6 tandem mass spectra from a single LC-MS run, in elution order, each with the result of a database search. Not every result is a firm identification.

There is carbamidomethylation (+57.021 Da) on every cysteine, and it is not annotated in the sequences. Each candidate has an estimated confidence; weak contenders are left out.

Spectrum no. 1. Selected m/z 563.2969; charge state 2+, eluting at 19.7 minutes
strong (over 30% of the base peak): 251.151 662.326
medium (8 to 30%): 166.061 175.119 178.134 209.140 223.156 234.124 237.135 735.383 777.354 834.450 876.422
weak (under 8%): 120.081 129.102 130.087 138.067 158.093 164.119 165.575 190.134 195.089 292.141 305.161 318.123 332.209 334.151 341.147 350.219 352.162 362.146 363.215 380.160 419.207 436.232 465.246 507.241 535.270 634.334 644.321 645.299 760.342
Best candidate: PGHVTVSICR [high]
Peak assignments:
m/z 158.093: y_1-NH3
m/z 175.119: y_1
m/z 292.141: b_3
m/z 318.123: y_2-NH3
m/z 535.270: y_4
m/z 634.334: y_5
m/z 735.383: y_6
m/z 834.450: y_7

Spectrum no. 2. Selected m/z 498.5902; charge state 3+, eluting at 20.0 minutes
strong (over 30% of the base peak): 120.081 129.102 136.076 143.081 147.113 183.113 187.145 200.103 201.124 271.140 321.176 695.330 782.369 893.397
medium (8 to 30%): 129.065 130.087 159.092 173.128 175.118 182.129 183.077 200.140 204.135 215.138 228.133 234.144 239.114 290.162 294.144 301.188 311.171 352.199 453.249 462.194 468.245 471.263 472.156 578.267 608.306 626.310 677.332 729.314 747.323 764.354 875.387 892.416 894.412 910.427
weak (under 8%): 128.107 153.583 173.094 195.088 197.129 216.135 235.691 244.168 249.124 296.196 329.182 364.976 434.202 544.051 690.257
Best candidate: AAQVTIQSSGT[Dehydrated]FSSK [low]; alternatively AAQVTIQSS[Dehydrated]GTFSSK [low]
The doubt is over which residue is modified.
Peak assignments for the first candidate:
m/z 120.081: imm(F)
m/z 129.102: y_1-H2O
m/z 130.087: y_1-NH3
m/z 143.081: b_2
m/z 147.113: y_1
m/z 173.128: internal-VT-CO
m/z 183.113: internal-VT-H2O
m/z 187.145: internal-TI-CO
m/z 197.129: internal-TI-H2O
m/z 200.103: internal-AQ
m/z 200.140: internal-QV-CO
m/z 201.124: internal-VT
m/z 215.138: internal-TI
m/z 216.135: y_2-H2O
m/z 228.133: internal-QV
m/z 234.144: y_2
m/z 271.140: b_3
m/z 311.171: internal-QVT-H2O
m/z 321.176: y_3
m/z 329.182: internal-QVT
m/z 352.199: b_4-H2O
m/z 453.249: b_5-H2O
m/z 468.245: y_4
m/z 471.263: b_5
m/z 608.306: y_6
m/z 677.332: y_7-H2O
m/z 695.330: y_7
m/z 764.354: y_8-H2O
m/z 782.369: y_8
m/z 892.416: y_9-H2O
m/z 893.397: y_9-NH3
m/z 910.427: y_9

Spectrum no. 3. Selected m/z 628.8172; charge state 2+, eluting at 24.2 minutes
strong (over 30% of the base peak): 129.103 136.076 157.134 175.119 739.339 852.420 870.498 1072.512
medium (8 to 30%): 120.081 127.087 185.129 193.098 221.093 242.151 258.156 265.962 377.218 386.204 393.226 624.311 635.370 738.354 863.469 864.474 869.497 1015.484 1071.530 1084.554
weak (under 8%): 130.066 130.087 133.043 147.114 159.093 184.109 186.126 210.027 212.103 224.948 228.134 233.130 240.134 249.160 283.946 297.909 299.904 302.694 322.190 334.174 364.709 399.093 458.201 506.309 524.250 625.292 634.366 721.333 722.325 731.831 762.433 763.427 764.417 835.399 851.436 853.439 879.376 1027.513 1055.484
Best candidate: AIGYLNTGYQ[Deamidated]R [high]; alternatively AIGYLN[Deamidated]TGYQR [very low]
The doubt is over which residue is modified.
Peak assignments for the first candidate:
m/z 136.076: imm(Y)
m/z 157.134: a_2
m/z 175.119: y_1
m/z 185.129: b_2
m/z 193.098: internal-GY-CO
m/z 221.093: internal-GY
m/z 228.134: internal-LN
m/z 242.151: b_3
m/z 334.174: internal-IGY
m/z 386.204: internal-LNTG
m/z 524.250: y_4
m/z 625.292: y_5
m/z 721.333: y_6-H2O
m/z 722.325: y_6-NH3
m/z 739.339: y_6
m/z 835.399: y_7-NH3
m/z 852.420: y_7
m/z 1015.484: y_8
m/z 1055.484: y_9-NH3
m/z 1072.512: y_9

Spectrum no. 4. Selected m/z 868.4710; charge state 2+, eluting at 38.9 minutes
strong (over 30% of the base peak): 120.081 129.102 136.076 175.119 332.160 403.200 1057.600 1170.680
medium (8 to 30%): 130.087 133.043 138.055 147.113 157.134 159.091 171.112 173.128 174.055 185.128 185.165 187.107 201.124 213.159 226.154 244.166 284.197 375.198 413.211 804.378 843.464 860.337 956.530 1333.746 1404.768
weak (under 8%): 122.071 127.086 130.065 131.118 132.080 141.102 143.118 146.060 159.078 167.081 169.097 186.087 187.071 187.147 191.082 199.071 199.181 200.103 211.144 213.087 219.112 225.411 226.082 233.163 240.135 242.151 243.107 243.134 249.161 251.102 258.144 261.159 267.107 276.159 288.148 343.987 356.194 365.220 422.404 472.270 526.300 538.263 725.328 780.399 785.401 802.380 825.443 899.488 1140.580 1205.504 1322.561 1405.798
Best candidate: LW[Dioxidation]AYLTINQLLAER [high]
Peak assignments:
m/z 136.076: imm(Y)
m/z 159.091: imm(W)
m/z 175.119: y_1
m/z 332.160: b_2
m/z 356.194: internal-INQ
m/z 375.198: y_3
m/z 403.200: b_3
m/z 780.399: b_6
m/z 843.464: y_7
m/z 1057.600: y_9
m/z 1170.680: y_10
m/z 1333.746: y_11
m/z 1404.768: y_12

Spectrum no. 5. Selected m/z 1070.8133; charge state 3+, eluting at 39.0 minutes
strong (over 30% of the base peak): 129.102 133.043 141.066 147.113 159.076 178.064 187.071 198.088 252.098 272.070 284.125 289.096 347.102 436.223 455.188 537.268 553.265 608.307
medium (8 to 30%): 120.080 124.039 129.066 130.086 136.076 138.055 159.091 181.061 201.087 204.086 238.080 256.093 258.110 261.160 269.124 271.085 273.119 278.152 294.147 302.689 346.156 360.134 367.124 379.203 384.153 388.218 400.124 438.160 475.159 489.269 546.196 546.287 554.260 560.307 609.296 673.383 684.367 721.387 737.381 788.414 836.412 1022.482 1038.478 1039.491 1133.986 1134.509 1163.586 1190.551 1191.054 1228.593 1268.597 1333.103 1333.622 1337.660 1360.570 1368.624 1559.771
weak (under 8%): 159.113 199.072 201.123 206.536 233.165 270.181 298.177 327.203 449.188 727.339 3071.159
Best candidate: GECQAEGVLFFQGDREW[Dioxidation]FWDLATGTMK [moderate]; alternatively GECQAEGVLFFQGDREWFW[Dioxidation]DLATGTMK [very low]
The doubt is over which residue is modified.
Peak assignments for the first candidate:
m/z 120.080: imm(F)
m/z 129.102: y_1-H2O
m/z 130.086: y_1-NH3
m/z 133.043: imm(C(cam))
m/z 147.113: y_1
m/z 159.076: a_2
m/z 159.091: imm(W)
m/z 187.071: b_2
m/z 270.181: internal-GVL
m/z 278.152: y_2
m/z 347.102: b_3
m/z 360.134: internal-CQA
m/z 379.203: y_3
m/z 436.223: y_4
m/z 475.159: b_4
m/z 537.268: y_5
m/z 546.196: b_5
m/z 608.307: y_6
m/z 721.387: y_7
m/z 836.412: y_8
m/z 1022.482: y_9
m/z 1190.551: y_19 2+
m/z 1191.054: y_19 2+ isotope
m/z 1268.597: y_21 2+
m/z 1333.103: y_22 2+
m/z 1368.624: y_23 2+

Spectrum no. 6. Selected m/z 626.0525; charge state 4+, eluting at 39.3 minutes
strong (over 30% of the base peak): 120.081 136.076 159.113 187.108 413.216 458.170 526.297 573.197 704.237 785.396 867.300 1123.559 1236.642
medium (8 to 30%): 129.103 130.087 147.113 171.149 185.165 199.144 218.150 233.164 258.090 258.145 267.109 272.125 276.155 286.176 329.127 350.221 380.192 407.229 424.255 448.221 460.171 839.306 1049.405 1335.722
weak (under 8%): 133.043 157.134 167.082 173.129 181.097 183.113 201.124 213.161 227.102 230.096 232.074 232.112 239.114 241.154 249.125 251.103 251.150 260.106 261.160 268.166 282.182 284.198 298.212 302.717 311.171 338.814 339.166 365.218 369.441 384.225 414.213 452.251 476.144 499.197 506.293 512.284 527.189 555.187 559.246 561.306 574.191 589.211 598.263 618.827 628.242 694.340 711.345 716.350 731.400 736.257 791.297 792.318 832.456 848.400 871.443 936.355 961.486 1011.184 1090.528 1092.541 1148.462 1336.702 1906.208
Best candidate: MPCAEDYLSVVLN[Ammonia-loss]QLCVLHEK [low]; alternatively MPCAEDYLSVVLNQ[Ammonia-loss]LCVLHEK [very low]
The doubt is over which residue is modified.
Peak assignments for the first candidate:
m/z 129.103: y_1-H2O
m/z 130.087: y_1-NH3
m/z 133.043: imm(C(cam))
m/z 136.076: imm(Y)
m/z 147.113: y_1
m/z 258.145: y_2-H2O
m/z 268.166: internal-SVV-H2O
m/z 276.155: y_2
m/z 286.176: internal-SVV
m/z 329.127: internal-PCA
m/z 339.166: internal-LN[Ammonia-loss]Q
m/z 350.221: internal-VLH
m/z 380.192: internal-LHE
m/z 413.216: y_3
m/z 452.251: internal-LN[Ammonia-loss]QL
m/z 458.170: internal-PCAE
m/z 460.171: b_4
m/z 476.144: internal-CAED
m/z 499.197: internal-N[Ammonia-loss]QLC
m/z 526.297: y_4
m/z 573.197: internal-PCAED
m/z 589.211: b_5
m/z 618.827: y_10 2+
m/z 704.237: b_6
m/z 736.257: internal-PCAEDY
m/z 785.396: y_6
m/z 839.306: a_7
m/z 867.300: b_7
m/z 1049.405: b_9-H2O
m/z 1123.559: y_9
m/z 1148.462: b_10-H2O
m/z 1236.642: y_10
m/z 1335.722: y_11

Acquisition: Origin (species): Homo sapiens. Sample details: material: serum; clinical group: HLA-conferred type 1 diabetes risk. Digestion of the proteins employed trypsin. These are HCD spectra acquired on Q Exactive HF.